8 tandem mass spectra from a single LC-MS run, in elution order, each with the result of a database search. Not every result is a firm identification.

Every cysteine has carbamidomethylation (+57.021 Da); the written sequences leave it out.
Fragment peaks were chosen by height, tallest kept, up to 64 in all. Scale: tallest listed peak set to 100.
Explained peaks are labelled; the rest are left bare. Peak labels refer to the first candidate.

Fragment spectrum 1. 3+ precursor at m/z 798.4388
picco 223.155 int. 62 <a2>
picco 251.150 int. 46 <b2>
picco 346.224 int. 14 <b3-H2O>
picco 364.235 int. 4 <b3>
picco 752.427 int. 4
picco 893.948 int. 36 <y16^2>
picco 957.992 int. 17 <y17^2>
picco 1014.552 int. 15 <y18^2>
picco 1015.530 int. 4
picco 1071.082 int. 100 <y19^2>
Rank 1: HILIKPSEIRSEAATEQLAER picked at isotope +2 - uncertain, 60%; or other - uncertain, 40%

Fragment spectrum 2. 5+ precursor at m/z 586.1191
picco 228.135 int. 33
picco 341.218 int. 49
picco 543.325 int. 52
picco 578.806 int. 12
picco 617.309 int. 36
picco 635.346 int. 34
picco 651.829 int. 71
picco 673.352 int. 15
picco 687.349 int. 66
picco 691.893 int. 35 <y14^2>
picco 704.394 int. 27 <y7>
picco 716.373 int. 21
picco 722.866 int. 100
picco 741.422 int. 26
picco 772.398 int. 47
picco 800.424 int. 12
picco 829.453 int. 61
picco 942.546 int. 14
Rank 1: ETVADAYQQAPAVVVLLNPGALPKTSSGK picked at isotope +2 - outside chance, 25%; or other - favoured, 75%

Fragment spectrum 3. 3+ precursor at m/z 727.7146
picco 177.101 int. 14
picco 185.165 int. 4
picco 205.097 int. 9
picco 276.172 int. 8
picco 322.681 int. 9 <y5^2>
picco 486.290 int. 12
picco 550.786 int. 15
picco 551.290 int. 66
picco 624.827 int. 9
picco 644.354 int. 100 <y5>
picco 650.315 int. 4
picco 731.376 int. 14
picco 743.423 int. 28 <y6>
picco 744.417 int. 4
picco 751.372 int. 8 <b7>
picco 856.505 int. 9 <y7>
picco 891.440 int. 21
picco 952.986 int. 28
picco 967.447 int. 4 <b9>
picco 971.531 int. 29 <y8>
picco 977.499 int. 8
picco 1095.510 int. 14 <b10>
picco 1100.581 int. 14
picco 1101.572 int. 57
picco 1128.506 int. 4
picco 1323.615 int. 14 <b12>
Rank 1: HVVGEQTSEQLDIVPMQIR picked at isotope +2 - probable, 90%
Chemical formula: C93H155N27O31S

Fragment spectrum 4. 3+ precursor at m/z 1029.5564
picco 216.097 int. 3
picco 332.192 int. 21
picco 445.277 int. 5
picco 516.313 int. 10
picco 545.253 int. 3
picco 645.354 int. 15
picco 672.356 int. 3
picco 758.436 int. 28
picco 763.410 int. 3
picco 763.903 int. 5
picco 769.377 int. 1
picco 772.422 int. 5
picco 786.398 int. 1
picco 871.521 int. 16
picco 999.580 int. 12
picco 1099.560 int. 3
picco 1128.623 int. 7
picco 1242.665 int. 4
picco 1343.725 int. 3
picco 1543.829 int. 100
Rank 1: no confident match

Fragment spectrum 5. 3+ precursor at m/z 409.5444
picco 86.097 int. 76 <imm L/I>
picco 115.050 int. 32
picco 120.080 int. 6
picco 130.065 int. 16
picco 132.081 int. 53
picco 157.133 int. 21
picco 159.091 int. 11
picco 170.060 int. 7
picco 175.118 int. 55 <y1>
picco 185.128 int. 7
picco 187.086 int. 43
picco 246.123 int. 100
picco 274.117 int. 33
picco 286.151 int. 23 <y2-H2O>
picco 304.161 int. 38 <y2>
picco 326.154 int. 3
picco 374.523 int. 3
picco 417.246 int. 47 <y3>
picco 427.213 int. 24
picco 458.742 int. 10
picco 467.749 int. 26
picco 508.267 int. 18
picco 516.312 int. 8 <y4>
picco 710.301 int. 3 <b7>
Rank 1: NPSNPAEVIER picked at isotope +1 - probable, 90%
Chemical formula: C51H84N16O19

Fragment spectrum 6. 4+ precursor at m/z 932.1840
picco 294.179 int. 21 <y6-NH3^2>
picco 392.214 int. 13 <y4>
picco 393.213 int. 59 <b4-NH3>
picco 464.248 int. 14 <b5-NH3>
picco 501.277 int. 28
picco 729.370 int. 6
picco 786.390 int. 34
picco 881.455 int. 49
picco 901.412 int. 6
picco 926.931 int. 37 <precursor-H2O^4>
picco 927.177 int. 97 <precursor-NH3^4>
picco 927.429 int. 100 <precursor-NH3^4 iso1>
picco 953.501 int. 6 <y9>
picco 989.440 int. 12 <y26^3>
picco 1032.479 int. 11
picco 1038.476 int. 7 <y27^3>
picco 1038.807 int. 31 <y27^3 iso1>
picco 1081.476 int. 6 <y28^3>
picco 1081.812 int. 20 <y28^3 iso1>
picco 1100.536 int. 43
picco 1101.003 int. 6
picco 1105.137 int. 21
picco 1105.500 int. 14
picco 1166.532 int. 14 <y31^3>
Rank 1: QPIAAEFCVYNVMHGDYPADSEKFDAYLVTGSK picked at isotope +3 - uncertain, 50%; or QPIAAEFCVYN[+0.9840]VMHGDYPADSEKFDAYLVTGSK picked at isotope +2 - outside chance, 5%; or other - uncertain, 45%
A deamidated peptide is hard to tell from a heavier isotope of the unmodified one.

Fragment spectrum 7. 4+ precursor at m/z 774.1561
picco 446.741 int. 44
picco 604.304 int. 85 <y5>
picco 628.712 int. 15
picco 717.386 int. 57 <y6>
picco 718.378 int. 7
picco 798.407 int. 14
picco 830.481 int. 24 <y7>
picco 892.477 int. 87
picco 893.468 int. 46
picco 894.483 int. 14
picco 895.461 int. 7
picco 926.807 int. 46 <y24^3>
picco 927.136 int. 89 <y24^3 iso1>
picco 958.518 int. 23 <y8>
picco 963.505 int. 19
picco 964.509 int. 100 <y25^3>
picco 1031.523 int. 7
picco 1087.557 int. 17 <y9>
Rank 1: SLLGALDMTLRLDKADYQEQLITEQAR picked at isotope +2 - favoured, 80%; or SLLGALDMTLRLDKADYQ[+0.9840]EQLITEQAR picked at isotope +1 - outside chance, 10%
A deamidated peptide is hard to tell from a heavier isotope of the unmodified one.

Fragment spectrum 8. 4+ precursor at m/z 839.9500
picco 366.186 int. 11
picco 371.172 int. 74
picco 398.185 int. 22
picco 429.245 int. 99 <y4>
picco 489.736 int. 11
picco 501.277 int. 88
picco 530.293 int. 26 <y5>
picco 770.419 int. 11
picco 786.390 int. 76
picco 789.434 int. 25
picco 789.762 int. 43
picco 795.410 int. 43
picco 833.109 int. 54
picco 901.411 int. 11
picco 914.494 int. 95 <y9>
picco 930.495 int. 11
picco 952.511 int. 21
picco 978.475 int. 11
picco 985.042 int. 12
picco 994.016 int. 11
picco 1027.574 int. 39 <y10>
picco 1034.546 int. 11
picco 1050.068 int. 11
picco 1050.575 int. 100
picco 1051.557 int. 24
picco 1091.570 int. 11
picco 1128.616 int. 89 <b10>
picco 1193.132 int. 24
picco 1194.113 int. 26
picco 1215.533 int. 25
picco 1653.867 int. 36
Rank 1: GDDLYLRVPVGTTVIDASTQEVIGDLVTPGQK - uncertain, 50%; or GEDLFLRVPVGTTVIDASTQEVIGDLVTPGQK picked at isotope +2 - outside chance, 10%; or other - uncertain, 40%
Different peptides fit this precursor.

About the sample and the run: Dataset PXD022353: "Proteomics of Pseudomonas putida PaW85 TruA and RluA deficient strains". Sample origin: Pseudomonas putida KT2440. Sample details: strain: PaW85 (KT2440 isogenic); material: whole cells; genotype: wild type; medium: M9 glucose + casamino acids; time: mid-log phase. Proteolytic enzyme: trypsin. For these measurements the instrument was LTQ Orbitrap XL.